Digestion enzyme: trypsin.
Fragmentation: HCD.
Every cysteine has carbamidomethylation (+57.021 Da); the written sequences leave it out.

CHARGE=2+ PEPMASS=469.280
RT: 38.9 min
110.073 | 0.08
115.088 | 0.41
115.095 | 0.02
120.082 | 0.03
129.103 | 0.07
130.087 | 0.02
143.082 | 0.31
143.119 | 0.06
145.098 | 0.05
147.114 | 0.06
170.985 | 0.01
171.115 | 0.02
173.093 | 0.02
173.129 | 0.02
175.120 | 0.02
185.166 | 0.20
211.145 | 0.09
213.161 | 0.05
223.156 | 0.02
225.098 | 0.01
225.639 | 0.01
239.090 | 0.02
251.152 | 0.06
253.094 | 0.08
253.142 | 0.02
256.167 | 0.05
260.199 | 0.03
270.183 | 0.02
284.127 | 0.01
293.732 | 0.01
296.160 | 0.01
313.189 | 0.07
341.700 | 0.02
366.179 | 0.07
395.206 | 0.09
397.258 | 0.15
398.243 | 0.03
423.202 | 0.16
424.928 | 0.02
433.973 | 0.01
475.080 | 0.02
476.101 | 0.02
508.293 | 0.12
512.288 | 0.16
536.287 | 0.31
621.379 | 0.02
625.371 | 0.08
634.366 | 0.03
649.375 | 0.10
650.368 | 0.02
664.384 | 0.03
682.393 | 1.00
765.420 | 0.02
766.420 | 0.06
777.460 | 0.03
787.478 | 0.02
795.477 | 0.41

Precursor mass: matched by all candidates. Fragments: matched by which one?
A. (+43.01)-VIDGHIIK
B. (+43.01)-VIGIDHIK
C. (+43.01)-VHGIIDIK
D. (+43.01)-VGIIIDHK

Option B: (+43.01)-VIGIDHIK.

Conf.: firm, 99%
Peak identities: 682.393 is y6; 795.477 is y7; 115.088 is a1; 143.082 is b1; 423.202 is internal GIDH; 512.288 is y4; 397.258 is y3; 253.094 is internal DH; 110.073 is immonium H; 625.371 is y5; 366.179 is internal IDH; 313.189 is b3; 129.103 is y1-H2O; 147.114 is y1; 143.119 is internal IG-CO; 251.152 is internal HI; 256.167 is b2; 260.199 is y2; 664.384 is y6-H2O; 398.243 is y7^2; 777.460 is y7-H2O; 341.700 is y6^2; 223.156 is internal HI-CO; 130.087 is y1-NH3; 171.115 is internal IG; 225.098 is internal DH-CO